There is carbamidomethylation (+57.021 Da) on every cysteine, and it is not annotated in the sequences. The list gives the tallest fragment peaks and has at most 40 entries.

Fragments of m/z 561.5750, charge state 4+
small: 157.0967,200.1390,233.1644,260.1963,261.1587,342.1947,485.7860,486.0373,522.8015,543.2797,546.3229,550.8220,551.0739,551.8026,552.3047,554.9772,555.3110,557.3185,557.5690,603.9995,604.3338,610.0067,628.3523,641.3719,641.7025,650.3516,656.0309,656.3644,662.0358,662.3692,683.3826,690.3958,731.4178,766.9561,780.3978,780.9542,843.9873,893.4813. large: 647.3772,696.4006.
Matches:
1. [Carbamyl]-IFPRPTSGPLRPVVHGQTLK: 35%
Assigned peaks: 157.0967 [b1] | 260.1963 [y2] | 342.1947 [y6 2+] | 485.7860 [y18 4+] | 486.0373 [y18 4+ iso1] | 546.3229 [y5] | 555.3110 [b10 2+] | 557.3185 [b4] | 628.3523 [b17 3+] | 647.3772 [y18 3+] | 662.0358 [b18 3+] | 662.3692 [b18 3+ iso1] | 683.3826 [y6] | 696.4006 [y19 3+] | 731.4178 [b13 2+] | 780.9542 [b14 2+] | 843.9873 [y16 2+]

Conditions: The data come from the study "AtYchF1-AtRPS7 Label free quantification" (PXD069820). The sample under study is from Arabidopsis thaliana. Experimental condition: material: whole seedlings; time: 11 days old. Protein cleavage by trypsin. Fragment spectra were generated by HCD and measured on Orbitrap Fusion Lumos.